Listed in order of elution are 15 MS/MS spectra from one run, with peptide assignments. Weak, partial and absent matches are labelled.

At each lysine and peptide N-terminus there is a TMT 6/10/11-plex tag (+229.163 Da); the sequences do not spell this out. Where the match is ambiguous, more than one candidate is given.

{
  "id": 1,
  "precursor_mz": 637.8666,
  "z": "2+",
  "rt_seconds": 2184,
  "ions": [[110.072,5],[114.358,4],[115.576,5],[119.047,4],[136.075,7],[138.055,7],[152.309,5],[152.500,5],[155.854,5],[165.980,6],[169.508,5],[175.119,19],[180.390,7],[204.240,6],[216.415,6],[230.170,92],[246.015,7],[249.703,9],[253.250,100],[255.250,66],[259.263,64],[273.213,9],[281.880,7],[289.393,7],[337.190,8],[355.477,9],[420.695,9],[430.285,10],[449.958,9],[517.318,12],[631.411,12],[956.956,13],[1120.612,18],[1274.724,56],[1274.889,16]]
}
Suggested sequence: no confident match

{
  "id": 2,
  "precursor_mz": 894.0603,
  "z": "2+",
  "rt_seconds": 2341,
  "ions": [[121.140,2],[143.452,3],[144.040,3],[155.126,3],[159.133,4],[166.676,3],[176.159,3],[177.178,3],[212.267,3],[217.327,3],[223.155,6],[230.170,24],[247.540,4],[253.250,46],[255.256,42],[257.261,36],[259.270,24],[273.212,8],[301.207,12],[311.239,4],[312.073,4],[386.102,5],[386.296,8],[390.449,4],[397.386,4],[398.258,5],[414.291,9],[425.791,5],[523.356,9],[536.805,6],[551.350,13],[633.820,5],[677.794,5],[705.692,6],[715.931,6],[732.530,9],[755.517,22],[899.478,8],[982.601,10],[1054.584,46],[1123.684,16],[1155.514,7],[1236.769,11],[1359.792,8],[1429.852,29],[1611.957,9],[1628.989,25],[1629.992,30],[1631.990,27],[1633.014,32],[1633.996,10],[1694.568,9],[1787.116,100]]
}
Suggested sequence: unassigned

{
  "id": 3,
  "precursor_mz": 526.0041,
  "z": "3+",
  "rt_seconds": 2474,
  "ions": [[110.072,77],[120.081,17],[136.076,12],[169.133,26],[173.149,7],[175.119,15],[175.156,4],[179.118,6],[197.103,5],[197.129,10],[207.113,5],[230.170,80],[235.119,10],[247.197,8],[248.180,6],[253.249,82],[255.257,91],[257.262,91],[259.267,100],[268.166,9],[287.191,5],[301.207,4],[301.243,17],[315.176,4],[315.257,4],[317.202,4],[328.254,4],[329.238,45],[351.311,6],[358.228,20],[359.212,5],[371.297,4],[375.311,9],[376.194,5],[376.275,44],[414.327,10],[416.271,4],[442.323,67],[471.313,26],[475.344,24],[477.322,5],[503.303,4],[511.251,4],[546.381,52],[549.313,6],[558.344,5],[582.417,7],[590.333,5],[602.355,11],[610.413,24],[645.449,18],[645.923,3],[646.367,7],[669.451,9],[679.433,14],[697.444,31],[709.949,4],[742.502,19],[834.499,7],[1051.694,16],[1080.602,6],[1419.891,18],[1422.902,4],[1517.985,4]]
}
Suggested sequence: none found

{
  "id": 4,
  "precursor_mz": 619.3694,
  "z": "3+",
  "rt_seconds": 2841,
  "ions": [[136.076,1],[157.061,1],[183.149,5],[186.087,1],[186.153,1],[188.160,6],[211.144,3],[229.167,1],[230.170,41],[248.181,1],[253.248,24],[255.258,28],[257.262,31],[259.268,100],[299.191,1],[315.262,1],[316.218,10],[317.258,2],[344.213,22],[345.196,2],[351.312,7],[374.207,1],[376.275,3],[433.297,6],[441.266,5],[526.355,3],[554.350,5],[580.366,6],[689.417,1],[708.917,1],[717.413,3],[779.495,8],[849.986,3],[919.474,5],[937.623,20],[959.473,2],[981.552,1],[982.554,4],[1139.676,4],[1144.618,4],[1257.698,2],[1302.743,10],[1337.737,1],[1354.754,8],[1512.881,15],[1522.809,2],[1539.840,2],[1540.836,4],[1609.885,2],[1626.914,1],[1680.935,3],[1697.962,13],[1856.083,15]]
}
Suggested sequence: not identified

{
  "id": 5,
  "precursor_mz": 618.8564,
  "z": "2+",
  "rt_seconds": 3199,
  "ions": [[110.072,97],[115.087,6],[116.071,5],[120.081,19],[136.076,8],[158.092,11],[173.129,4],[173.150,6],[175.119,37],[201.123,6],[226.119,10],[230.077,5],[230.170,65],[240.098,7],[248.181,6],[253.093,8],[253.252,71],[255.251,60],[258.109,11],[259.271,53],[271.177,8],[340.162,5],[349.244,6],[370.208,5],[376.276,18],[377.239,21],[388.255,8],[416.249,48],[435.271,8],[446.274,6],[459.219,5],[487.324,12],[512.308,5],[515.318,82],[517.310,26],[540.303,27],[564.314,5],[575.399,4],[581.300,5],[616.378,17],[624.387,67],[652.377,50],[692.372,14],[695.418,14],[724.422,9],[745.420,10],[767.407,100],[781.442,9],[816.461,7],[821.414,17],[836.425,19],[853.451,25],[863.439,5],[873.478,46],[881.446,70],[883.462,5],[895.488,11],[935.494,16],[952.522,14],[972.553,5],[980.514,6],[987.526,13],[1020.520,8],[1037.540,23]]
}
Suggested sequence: no peptide assigned
Part of the spectrum fits: FYLAGNHEQEFLR, 3+, precursor 618.32. Ions: 175.119 -> y1+, 435.271 -> y3+, 540.303 -> b2+, 564.314 -> y4+, 692.372 -> y5+, 724.422 -> b4+, 781.442 -> b5+, 821.414 -> y6+, 895.488 -> b6+

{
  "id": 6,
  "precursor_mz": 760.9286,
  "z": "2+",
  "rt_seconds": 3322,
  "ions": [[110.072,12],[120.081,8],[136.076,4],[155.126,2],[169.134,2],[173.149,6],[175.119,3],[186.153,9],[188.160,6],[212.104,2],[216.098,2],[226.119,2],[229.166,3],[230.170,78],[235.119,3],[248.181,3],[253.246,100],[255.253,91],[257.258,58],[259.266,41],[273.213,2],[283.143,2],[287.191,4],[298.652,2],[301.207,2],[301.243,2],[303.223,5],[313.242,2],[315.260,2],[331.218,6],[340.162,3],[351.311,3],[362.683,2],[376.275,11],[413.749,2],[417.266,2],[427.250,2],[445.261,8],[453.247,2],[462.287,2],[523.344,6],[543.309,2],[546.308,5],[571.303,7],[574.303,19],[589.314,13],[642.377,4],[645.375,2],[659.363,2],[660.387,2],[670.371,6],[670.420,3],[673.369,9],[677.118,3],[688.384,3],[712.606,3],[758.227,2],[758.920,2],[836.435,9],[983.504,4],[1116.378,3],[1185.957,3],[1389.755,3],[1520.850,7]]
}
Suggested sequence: none found

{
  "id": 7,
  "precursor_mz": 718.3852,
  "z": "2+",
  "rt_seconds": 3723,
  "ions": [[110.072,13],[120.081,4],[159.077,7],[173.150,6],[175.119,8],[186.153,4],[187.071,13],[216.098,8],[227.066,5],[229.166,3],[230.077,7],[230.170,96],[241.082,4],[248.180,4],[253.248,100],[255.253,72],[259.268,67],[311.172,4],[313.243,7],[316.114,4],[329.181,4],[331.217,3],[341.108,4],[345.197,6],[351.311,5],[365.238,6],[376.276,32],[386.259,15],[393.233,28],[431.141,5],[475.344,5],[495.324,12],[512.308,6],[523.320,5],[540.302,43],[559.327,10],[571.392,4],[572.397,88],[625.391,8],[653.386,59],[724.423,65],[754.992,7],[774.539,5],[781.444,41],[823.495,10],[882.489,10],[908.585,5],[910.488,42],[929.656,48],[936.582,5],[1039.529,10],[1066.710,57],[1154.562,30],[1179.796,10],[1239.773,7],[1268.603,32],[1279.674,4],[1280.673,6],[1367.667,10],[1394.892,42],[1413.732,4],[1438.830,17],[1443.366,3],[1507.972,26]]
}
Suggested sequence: none found

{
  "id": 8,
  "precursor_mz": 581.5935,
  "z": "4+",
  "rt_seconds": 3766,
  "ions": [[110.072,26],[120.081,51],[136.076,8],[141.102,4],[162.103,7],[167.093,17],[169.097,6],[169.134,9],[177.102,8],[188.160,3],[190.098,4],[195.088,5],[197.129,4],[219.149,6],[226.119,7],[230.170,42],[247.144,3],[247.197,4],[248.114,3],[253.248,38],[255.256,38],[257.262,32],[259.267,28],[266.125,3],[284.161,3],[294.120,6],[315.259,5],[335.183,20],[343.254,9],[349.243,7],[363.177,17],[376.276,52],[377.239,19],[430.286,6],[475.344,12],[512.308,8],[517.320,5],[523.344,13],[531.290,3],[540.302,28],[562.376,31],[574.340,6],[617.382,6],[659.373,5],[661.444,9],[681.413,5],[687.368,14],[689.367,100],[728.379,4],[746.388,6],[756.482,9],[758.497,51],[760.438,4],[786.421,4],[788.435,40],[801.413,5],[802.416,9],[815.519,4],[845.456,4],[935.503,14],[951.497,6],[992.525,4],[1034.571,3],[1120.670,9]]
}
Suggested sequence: unknown

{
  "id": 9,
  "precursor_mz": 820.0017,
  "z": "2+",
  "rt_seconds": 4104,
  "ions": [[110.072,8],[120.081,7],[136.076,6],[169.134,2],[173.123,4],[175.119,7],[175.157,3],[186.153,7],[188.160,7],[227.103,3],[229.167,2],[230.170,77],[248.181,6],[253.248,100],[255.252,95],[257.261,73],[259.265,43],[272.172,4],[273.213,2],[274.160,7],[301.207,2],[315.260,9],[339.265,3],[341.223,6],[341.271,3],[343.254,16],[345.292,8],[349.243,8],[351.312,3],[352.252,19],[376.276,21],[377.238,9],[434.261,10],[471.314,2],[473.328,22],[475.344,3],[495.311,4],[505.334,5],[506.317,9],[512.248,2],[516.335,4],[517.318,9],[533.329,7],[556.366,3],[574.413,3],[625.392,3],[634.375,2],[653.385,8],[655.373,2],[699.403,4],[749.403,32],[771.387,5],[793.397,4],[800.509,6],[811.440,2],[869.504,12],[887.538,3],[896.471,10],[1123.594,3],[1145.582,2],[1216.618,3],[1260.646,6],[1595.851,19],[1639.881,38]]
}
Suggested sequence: IYFVSPEVVK
Confidence in the match: 85%
Could also be: other (prob. 15%)
Bonds covered: 8 of 9 | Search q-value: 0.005
Marked peaks: 376.276 -> y1+, 475.344 -> y2+, 574.413 -> y3+, 800.509 -> y5+, 887.538 -> y6+, 343.254 -> b1+, 506.317 -> b2+, 653.385 -> b3+, 315.260 -> a1+, 625.392 -> a3+, 120.081 -> imm F, 136.076 -> imm Y, 230.170 -> whole tag

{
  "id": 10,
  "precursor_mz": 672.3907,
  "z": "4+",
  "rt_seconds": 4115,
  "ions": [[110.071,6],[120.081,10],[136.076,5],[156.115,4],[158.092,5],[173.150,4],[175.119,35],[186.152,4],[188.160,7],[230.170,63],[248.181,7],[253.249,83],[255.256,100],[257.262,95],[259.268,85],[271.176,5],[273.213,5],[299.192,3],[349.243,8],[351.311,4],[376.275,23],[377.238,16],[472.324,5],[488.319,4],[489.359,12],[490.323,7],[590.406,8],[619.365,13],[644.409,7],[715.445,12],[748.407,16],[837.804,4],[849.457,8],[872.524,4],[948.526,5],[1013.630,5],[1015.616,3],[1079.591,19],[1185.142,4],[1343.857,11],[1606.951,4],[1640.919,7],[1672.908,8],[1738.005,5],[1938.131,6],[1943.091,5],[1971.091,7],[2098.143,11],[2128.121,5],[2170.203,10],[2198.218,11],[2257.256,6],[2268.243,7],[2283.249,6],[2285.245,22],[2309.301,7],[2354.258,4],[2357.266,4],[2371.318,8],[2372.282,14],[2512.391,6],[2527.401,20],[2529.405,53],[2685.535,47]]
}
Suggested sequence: no peptide assigned

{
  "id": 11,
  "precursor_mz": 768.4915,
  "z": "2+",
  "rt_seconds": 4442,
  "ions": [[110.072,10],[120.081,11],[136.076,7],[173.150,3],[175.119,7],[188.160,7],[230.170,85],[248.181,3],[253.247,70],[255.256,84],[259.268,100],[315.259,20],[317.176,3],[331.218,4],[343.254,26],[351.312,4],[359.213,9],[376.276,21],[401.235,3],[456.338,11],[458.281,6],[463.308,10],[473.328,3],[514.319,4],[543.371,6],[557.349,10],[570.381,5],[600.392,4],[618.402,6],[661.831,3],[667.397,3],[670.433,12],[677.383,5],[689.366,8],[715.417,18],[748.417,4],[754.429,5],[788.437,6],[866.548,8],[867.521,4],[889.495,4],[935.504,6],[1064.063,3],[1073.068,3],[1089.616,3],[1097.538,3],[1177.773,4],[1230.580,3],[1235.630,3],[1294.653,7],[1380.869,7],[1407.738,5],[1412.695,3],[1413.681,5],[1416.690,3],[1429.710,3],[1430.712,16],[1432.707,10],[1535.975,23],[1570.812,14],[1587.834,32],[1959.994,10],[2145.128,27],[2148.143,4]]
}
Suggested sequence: EVVIPITGPLIR
Confidence in the match: 60%
Could also be: other (prob. 40%)
Marked peaks: 175.119 -> y1+, 866.548 -> y8+, 1177.773 -> y11+, 359.213 -> b1+, 458.281 -> b2+, 557.349 -> b3+, 670.433 -> b4+, 331.218 -> a1+, 1535.975 -> precursor+, 230.170 -> whole tag

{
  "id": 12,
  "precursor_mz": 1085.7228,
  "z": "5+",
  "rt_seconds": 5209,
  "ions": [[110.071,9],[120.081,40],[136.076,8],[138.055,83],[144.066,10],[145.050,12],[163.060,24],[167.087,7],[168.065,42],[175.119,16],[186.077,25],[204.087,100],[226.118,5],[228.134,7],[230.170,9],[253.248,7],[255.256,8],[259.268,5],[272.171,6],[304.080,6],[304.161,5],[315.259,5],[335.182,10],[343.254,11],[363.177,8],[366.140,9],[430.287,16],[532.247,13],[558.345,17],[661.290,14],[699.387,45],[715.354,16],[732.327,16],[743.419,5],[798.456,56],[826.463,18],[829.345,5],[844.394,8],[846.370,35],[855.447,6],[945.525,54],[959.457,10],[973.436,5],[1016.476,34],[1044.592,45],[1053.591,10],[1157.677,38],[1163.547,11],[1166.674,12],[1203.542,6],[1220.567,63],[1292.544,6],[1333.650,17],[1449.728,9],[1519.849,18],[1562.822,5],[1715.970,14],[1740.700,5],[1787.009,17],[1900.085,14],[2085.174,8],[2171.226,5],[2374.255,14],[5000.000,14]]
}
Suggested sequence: none found

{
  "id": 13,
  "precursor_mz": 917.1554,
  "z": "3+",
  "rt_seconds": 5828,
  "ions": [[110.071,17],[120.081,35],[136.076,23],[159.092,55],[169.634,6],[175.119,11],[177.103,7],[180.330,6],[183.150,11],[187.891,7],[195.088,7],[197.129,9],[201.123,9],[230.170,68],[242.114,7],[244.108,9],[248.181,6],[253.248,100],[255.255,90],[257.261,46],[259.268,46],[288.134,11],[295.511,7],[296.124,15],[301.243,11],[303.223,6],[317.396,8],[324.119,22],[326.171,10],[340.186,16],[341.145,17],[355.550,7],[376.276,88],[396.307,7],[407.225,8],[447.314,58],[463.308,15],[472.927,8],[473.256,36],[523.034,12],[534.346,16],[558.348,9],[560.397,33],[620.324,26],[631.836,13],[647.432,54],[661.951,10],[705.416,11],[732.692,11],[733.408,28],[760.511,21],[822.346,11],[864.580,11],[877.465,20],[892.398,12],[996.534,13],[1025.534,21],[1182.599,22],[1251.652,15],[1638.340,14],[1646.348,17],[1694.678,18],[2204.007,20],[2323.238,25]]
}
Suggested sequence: AGDFISGFTGWEEYSIISIAK
Confidence in the match: 99%
Bonds covered: 10 of 20 | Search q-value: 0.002 | Source protein: Enoyl reductase (ER) domain-containing protein (KIW84_036265, A0A9D4Y3R0) | Position in protein: 96-116
Marked peaks: 376.276 -> y1+, 447.314 -> y2+, 560.397 -> y3+, 647.432 -> y4+, 760.511 -> y5+, 473.256 -> b3+, 620.324 -> b4+, 733.408 -> b5+, 877.465 -> b7+, 1182.599 -> b10+, 705.416 -> a5+, 120.081 -> imm F, 136.076 -> imm Y, 159.092 -> imm W, 230.170 -> whole tag

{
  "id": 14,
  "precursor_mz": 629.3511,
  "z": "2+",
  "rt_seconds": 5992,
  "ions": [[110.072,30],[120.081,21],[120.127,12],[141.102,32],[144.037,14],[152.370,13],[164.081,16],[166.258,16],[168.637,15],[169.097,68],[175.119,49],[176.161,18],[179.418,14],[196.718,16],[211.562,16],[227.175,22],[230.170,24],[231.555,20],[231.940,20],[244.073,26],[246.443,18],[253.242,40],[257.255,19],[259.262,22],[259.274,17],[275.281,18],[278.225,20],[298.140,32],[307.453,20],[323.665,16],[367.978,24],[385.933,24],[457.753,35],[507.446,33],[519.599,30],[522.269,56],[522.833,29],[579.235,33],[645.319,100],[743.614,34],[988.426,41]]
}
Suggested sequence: not identified

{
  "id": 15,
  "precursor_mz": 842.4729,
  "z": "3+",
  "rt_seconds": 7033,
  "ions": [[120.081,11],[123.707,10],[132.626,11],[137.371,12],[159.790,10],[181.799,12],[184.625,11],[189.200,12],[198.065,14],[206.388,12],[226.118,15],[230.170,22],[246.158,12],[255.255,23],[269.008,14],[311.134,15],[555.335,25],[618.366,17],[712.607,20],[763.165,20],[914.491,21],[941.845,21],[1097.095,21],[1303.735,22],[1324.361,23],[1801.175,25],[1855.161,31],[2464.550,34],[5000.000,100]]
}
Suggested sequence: unassigned

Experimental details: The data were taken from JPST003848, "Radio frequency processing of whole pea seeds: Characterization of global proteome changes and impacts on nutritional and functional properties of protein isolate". Sample origin: Lathyrus oleraceus subsp. oleraceus. The sample: material: seed protein isolate. Digestion: trypsin. Spectrometer: Q Exactive.